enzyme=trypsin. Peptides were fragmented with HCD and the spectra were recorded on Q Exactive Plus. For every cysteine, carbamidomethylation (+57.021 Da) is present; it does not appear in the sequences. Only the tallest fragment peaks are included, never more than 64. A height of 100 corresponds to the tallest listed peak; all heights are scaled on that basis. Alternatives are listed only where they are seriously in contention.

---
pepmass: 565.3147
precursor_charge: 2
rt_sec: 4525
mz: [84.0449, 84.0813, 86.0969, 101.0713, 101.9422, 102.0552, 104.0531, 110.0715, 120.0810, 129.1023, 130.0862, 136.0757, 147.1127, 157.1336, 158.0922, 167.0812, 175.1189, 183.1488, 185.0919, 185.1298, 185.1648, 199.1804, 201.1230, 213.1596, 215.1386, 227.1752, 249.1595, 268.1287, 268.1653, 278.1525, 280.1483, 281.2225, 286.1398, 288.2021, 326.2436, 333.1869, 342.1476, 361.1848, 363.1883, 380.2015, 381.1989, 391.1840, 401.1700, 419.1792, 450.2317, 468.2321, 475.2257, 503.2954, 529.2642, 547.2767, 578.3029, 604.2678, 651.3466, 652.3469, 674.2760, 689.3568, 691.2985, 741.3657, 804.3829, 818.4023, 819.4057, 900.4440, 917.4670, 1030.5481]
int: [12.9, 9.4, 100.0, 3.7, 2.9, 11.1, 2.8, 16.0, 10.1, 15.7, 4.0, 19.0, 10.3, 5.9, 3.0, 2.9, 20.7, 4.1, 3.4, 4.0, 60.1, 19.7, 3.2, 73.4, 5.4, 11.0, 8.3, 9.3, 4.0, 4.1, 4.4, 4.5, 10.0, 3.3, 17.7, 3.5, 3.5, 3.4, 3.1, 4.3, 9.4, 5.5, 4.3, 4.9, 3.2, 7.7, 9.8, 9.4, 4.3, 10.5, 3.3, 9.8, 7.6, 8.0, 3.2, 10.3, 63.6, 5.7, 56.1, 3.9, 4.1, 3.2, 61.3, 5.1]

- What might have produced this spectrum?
  VLLLSENGER [almost certain, 99%]

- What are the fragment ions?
    84.0449 imm. E-H2O
  86.0969 imm. L/I
  102.0552 imm. E
  158.0922 y1-NH3
  175.1189 y1
  185.1648 a2
  199.1804 internal LL-CO
  201.1230 internal LS
  213.1596 b2
  227.1752 internal LL
  326.2436 b3
  361.1848 y3
  450.2317 y8-H2O++
  475.2257 y4
  604.2678 y5
  674.2760 y6-NH3
  691.2985 y6
  804.3829 y7
  900.4440 y8-NH3
  917.4670 y8
  1030.5481 y9

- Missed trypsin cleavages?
  No missed cleavages.

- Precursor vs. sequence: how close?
  Since the calculated m/z is 565.3142, the error works out to +0.8 ppm.

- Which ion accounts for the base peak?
  The signal at m/z 86.0969 is annotated imm. L/I: the immonium ion of leucine or isoleucine.